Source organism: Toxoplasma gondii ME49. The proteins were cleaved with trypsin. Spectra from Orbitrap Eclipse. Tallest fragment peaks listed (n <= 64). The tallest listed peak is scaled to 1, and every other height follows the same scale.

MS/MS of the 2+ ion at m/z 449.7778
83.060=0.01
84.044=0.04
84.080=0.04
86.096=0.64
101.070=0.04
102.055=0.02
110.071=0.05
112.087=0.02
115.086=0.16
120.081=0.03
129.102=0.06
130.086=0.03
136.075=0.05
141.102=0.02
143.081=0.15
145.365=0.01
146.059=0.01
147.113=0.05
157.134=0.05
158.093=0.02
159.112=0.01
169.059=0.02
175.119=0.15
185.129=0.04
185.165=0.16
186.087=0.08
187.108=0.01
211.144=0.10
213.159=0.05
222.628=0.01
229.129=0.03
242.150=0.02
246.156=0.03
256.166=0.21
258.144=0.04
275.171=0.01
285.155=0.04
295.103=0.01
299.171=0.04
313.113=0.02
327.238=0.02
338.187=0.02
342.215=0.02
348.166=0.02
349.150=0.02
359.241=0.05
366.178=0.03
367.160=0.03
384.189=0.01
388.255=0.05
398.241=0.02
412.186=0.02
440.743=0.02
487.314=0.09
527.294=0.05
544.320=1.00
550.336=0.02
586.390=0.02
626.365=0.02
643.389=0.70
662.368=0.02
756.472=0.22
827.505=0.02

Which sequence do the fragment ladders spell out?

The precursor's neutral mass is 897.541 Da, given m/z 449.7778 and charge 2+.

Start at 19.018 (water plus a proton) and follow the y series from the C-terminus:
y1 175.119: +156.101 = R
y2 246.156: +71.037 = A
y3 359.241: +113.085 = L/I
y5 544.320: +185.079 = a gap that fits A + N, or G + Q (order open)
y6 643.389: +99.069 = V
y7 756.472: +113.083 = L/I
y8 827.505: +71.033 = A
What remains between the final y ion and the whole peptide (MH+)? 71.04 = A

b ions in order from the N-terminus, measured from a proton (1.007):
b2 143.081: +142.074 = maybe A + A
b3 256.166: +113.085 = L/I

What the steps support is AALV[gap 185.079]LAR; they leave the rest open. I and L are not distinguished.

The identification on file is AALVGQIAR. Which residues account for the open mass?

Gap 185.079 -> GQ (185.080)
Whole peptide: calculated 897.540 Da, measured 897.541.

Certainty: almost certain
Peak annotations: 84.044 imm Q-NH3 | 86.096 imm L/I | 101.070 imm Q | 112.087 imm R-NH3 | 115.086 a2 | 143.081 b2 | 157.134 int. AL-CO | 158.093 y1-NH3 | 175.119 y1 | 185.129 int. AL | 185.165 int. LV-CO | 186.087 int. GQ | 213.159 int. LV | 229.129 y2-NH3 | 242.150 int. QI | 246.156 y2 | 256.166 b3 | 285.155 int. VGQ | 299.171 int. GQI | 342.215 y3-NH3 | 359.241 y3 | 398.241 int. LVGQ | 527.294 y5-NH3 | 544.320 y5 | 626.365 y6-NH3 | 643.389 y6 | 756.472 y7 | 827.505 y8